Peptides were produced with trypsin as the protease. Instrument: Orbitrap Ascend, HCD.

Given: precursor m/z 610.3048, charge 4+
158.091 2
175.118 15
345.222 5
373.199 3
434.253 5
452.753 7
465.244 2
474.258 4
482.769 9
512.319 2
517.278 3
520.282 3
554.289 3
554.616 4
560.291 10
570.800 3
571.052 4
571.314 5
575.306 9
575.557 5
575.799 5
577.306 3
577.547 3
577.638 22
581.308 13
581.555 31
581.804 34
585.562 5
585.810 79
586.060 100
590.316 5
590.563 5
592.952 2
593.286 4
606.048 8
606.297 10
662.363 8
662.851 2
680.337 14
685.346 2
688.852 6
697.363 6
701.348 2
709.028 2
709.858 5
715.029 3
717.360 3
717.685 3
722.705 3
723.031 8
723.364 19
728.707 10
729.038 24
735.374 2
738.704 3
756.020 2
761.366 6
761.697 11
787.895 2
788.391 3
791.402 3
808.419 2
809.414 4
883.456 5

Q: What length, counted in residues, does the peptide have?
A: Its length is 17 residues.

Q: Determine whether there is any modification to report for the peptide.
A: Yes, this peptide has a TMTpro tag on the N-terminus and phosphorylation on S6.

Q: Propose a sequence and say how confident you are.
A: [TMTpro]-EVEERS[Phospho]RERPSQPEGLR
Confidence in the match: 98%
Next best: none found

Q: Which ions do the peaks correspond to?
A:
175.12 → y1
345.22 → y3
474.26 → y4
571.31 → y5
883.46 → y8
520.28 → y9++
662.85 → y11++
592.95 → y14+++
434.25 → b1
662.36 → b3
791.40 → b4
158.09 → y1-NH3
554.29 → y5-NH3
575.80 → y10-H2O++
697.36 → y12-H3PO4++
465.24 → b5-H2O++
585.81 → precursor-H3PO4++++
606.05 → precursor-NH3++++
586.06 → precursor-H3PO4++++ isotope
593.29 → y14+++ isotope
606.30 → precursor-NH3++++ isotope

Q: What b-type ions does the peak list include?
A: b1, b3 and b4.